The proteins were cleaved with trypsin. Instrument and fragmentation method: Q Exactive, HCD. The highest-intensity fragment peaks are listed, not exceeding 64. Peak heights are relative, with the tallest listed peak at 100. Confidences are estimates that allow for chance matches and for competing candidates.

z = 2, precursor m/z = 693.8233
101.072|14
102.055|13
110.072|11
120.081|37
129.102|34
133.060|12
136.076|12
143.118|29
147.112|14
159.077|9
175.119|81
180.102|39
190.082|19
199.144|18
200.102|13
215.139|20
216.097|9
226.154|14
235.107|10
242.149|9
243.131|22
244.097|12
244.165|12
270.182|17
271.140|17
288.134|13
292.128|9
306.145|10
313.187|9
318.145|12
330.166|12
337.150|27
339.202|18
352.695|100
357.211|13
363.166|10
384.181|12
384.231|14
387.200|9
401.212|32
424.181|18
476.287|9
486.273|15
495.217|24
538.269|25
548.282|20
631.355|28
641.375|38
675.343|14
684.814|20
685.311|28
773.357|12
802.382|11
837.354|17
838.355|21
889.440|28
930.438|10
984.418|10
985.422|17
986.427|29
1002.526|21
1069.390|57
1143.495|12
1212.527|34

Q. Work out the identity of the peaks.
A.
101.07 → Imm-Q
102.06 → Imm-E
120.08 → Imm-F
175.12 → y_1
352.70 → y_5^2
401.21 → y_3
538.27 → y_8^2
548.28 → y_4
684.81 → p-H2O^2
685.31 → p-NH3^2
802.38 → y_6-NH3
930.44 → y_7-NH3
986.43 → b_8
1212.53 → b_10

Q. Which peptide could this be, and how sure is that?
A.
#1 [Gln->pyro-Glu]-QAEQQDRFPER | 0.99

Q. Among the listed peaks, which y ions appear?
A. y1, y3, y4, y5 and y8.

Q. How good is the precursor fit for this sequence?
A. Using the theoretical m/z of 693.8235, one obtains an error of -0.2 ppm.

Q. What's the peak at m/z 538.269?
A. m/z 538.269 is due to y_8^2, that is, the last 8 residues (QQDRFPER), charge 2+.

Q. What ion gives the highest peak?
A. The signal at m/z 352.695 corresponds to y_5^2, namely the last 5 residues (RFPER), charge 2+.